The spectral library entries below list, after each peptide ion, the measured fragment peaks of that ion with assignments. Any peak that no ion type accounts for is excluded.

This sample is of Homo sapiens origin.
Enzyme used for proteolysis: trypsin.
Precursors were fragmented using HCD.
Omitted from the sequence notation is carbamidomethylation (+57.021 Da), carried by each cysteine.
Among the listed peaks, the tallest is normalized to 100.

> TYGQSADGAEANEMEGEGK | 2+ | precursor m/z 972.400
101.071 11 imm. Q
129.103 19 y(1)-H2O
136.076 23 imm. Y
147.113 9 y(1)
186.087 32 internal GQ
204.134 52 y(2)
237.123 95 a(2)
244.094 7 internal NE
265.118 62 b(2)
273.120 29 internal GQS
322.141 16 b(3)
349.151 9 internal YGQ
390.197 50 y(4)
450.196 17 b(4)
519.239 34 y(5)
537.222 10 b(5)
590.258 18 b(6)-H2O
650.276 29 y(6)
704.280 6 y(14)(2+)
779.321 14 y(7)
831.336 6 y(17)-H2O(2+)
840.339 9 y(17)(2+)
893.368 27 y(8)
963.377 18 precursor-H2O(2+)
964.404 39 y(9)
1093.453 28 y(10)
1147.448 8 b(12)-H2O
1164.469 24 y(11)
1221.507 41 y(12)
1318.504 7 y(13)-H2O
1336.527 100 y(13)
1407.570 49 y(14)
1494.606 53 y(15)
Estimated probability: 0.99

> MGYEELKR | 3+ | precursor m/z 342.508
102.055 9 imm. E
104.053 68 imm. M
112.087 2 imm. R-NH3
136.076 75 imm. Y
158.092 2 y(1)-NH3
161.074 2 a(2)
175.119 32 y(1)
189.069 3 b(2)
193.097 100 internal GY-CO
208.652 8 y(3)(2+)
221.092 25 internal GY
241.082 2 internal EE-H2O
242.186 2 internal LK
259.092 4 internal EE
264.168 3 y(4)-H2O(2+)
265.118 7 internal YE-CO
286.187 3 y(2)-NH3
293.112 4 internal YE
303.213 18 y(2)
328.689 17 y(5)-H2O(2+)
337.695 7 y(5)(2+)
350.133 3 internal GYE
399.270 2 y(3)-NH3
416.297 19 y(3)
419.226 11 y(6)(2+)
438.731 2 y(7)-H2O(2+)
447.737 29 y(7)(2+)
479.177 2 internal GYEE
527.329 3 y(4)-H2O
545.340 35 y(4)
656.372 9 y(5)-H2O
674.382 60 y(5)
Estimated probability: 0.99

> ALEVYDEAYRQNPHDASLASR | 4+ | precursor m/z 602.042
101.071 18 imm. Q
102.055 14 imm. E
110.072 12 imm. H
136.075 62 imm. Y
157.133 100 a(2)
173.128 10 internal SL-CO
175.119 25 y(1)
183.113 21 internal SL-H2O
185.128 45 b(2)
201.123 44 internal SL
211.108 11 internal EV-H2O
215.138 8 internal LE-CO
229.118 14 internal EV
243.133 8 internal LE
314.171 10 b(3)
428.714 7 y(8)(2+)
477.244 16 y(9)(2+)
572.278 11 y(15)(3+)
604.339 22 y(6)
610.622 10 y(16)(3+)
664.976 27 y(17)(3+)
665.310 40 y(17)(3+) 13C
697.999 22 y(18)(3+)
719.366 23 y(7)
741.011 18 y(19)(3+)
757.876 9 y(13)(2+)
793.388 10 y(14)(2+)
857.915 12 y(15)(2+)
915.429 23 y(16)(2+)
953.479 8 y(9)
996.962 27 y(17)(2+)
Estimated probability: 0.99